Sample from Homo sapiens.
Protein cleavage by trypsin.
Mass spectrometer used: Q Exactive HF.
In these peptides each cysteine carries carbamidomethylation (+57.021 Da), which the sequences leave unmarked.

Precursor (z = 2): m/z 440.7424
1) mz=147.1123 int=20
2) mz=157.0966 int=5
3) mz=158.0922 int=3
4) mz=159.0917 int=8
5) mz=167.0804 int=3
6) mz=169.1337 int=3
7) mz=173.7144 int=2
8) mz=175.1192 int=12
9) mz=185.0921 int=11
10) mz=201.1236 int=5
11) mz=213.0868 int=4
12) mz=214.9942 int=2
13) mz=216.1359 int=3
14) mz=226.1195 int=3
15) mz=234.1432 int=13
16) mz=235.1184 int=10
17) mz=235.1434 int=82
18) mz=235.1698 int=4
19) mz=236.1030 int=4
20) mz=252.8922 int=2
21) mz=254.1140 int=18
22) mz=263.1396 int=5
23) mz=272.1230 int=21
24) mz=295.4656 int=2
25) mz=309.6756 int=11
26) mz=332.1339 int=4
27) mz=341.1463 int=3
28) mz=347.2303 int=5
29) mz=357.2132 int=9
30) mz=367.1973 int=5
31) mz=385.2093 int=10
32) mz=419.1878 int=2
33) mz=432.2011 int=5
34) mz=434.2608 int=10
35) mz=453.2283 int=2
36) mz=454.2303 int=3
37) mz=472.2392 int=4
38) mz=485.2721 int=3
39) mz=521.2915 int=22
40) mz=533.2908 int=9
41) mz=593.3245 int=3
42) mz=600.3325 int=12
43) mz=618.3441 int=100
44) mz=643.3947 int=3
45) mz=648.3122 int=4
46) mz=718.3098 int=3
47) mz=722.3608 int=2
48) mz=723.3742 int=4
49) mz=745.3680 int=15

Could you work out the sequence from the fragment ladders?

Precursor (2+) at m/z 440.7424: neutral mass 879.470 Da.

Starting from water plus a proton (19.018), the y series reads from the C-terminus:
y1 147.1123: +128.0945 = K
y2 234.1432: +87.0309 = S
y3 347.2303: +113.0871 = L/I
y4 434.2608: +87.0305 = S
y5 521.2915: +87.0307 = S
y6 618.3441: +97.0526 = P
Spacing between the final y ion and MH+: 262.13 = a mass that would fit V + Y

That gives {262.13}PSSLSK; these steps do not settle the rest. L is written for L/I.

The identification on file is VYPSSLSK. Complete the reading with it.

262.13 = VY (calculated 262.132)
Calculated mass 879.470 Da; observed 879.470 Da.

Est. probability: 99%
Interpreted peaks:
618.3441	y_6
235.1434	a_2
521.2915	y_5
272.1230	int. PSS
147.1123	y_1
254.1140	int. PSS-H2O
234.1432	y_2
600.3325	y_6-H2O
309.6756	y_6(2+)
185.0921	int. PS
434.2608	y_4
385.2093	int. PSSL
157.0966	int. PS-CO
263.1396	b_2
201.1236	int. SL
347.2303	y_3
472.2392	int. PSSLS
216.1359	y_2-H2O
167.0804	int. PS-H2O